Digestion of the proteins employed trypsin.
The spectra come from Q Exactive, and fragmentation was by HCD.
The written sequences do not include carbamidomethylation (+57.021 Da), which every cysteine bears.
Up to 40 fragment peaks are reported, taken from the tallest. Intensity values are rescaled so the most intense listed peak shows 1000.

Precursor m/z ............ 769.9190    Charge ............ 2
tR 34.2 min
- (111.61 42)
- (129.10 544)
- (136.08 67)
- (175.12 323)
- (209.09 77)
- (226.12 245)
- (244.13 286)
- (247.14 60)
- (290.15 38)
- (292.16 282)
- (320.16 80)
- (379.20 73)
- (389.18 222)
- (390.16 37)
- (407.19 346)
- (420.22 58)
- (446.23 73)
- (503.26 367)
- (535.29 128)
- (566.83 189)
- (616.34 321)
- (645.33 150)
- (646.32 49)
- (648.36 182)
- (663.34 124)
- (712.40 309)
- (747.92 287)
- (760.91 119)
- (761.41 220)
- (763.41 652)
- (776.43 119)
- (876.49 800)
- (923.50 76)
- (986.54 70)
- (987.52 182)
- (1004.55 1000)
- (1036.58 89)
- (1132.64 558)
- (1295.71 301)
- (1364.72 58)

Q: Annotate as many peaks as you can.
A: 175.12: y1 +R, 290.15: y2 +D, 446.23: y4 +GV, 503.26: y5 +G, 616.34: y6 +L, 763.41: y7 +F, 876.49: y8 +L, 1004.55: y9 +Q, 1132.64: y10 +K, 566.83: y10 2+, 1295.71: y11 +Y, 648.36: y11 2+, 712.40: y12 2+ +K, 244.13: b2 +DK, 407.19: b3 +Y, 535.29: b4 +K, 663.34: b5 +Q, 776.43: b6 +L, 923.50: b7 +F, 1036.58: b8 +L, 1364.72: b12, 986.54: y9-H2O, 987.52: y9-NH3, 226.12: b2-H2O, 389.18: b3-H2O, 390.16: b3-NH3, 645.33: b5-H2O, 646.32: b5-NH3, 379.20: a3, 760.91: precursor-H2O 2+, 761.41: precursor-NH3 2+, 292.16: KY internal, 420.22: YKQ internal, 136.08: imm Y

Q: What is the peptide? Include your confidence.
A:
- DKYKQLFLGGVDR | 0.99

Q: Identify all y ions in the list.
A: y1, y2, y4, y5, y6, y7, y8, y9, y10, y11 and y12.

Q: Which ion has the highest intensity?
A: The peak at m/z 1004.55 is assigned to y9, which represents the last 9 residues (QLFLGGVDR), charge 1+.

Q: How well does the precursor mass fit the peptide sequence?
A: Theory gives m/z 769.9199; the error is then -1.2 ppm.